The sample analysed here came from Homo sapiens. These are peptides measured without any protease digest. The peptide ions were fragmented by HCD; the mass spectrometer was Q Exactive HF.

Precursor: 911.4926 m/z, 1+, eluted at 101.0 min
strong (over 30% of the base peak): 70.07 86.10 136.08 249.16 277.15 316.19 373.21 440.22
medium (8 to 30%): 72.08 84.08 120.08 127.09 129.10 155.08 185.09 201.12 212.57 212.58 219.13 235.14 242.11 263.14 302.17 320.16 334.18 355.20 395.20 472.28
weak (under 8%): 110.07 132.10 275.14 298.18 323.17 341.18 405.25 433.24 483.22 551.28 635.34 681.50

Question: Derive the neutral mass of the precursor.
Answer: Computed: 910.485 Da. Method: (m/z − 1.00728) × 1.

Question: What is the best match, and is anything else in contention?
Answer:
1. YLYVGPSL [secure, 99%]

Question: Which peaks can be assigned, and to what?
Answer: 70.07 -> imm. P, 72.08 -> imm. V, 86.10 -> imm. L/I, 127.09 -> internal-GP-CO, 132.10 -> y1, 136.08 -> imm. Y, 155.08 -> internal-GP, 185.09 -> internal-PS, 201.12 -> y2-H2O, 219.13 -> y2, 235.14 -> internal-YV-CO, 242.11 -> internal-GPS, 249.16 -> a2, 263.14 -> internal-YV, 277.15 -> b2, 298.18 -> y3-H2O, 316.19 -> y3, 320.16 -> internal-YVG, 341.18 -> internal-VGPS, 355.20 -> y4-H2O, 373.21 -> y4, 433.24 -> internal-LYVG, 440.22 -> b3, 472.28 -> y5, 635.34 -> y6

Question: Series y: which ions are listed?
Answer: y1, y2, y3, y4, y5 and y6.

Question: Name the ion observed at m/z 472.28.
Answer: m/z 472.28 = y5; the last 5 residues (VGPSL), charge 1+.

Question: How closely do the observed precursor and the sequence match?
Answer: The calculated value is m/z 911.4873, and the resulting error is +5.8 ppm.

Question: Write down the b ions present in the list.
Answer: b2 and b3.